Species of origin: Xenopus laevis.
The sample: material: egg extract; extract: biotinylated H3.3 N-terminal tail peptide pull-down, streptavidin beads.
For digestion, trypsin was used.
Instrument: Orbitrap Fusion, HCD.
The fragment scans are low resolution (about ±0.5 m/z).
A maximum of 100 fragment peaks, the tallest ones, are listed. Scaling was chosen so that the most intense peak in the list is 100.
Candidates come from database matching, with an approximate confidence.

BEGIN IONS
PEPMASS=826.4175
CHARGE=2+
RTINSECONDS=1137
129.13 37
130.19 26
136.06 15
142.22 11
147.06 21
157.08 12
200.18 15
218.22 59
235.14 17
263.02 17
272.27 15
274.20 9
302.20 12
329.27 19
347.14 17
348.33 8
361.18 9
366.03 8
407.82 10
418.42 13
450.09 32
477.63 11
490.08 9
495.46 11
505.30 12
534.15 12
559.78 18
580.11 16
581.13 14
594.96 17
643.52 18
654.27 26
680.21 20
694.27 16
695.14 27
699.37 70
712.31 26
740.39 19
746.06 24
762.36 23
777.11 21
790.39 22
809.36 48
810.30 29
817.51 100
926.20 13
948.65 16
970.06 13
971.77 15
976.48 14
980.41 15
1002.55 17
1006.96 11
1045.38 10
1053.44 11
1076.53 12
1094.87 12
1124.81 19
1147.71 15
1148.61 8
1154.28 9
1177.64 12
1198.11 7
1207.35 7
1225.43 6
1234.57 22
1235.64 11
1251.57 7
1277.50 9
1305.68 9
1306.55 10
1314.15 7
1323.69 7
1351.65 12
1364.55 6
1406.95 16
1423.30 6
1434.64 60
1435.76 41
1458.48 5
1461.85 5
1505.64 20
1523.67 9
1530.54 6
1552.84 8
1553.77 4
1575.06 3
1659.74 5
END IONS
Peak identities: 147.06 is y1+ +K; 218.22 is y2+ +A; 347.14 is y3+ +E; 505.30 is y5+ +SA; 1552.84 is y15+; 777.11 is y15++; 263.02 is b2+ +VY; 790.39 is b6+; 1076.53 is b10+; 1234.57 is b12+ +AS; 1305.68 is b13+ +A; 1434.64 is b14+ +E; 1505.64 is b15+ +A; 129.13 is y1-H2O+; 200.18 is y2-H2O+; 235.14 is a2+; 762.36 is a6+; 817.51 is p-H2O++; 136.06 is imm(Y); 1235.64 is b12+ 13C; 1435.76 is b14+ 13C; 1553.77 is y15+ 13C
Candidate sequences:
1. VYEELRASGAASAEAK, probability 99%
Chemical formula: C70H114N20O26 | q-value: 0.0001 | Precursor neutral mass: 1650.820 Da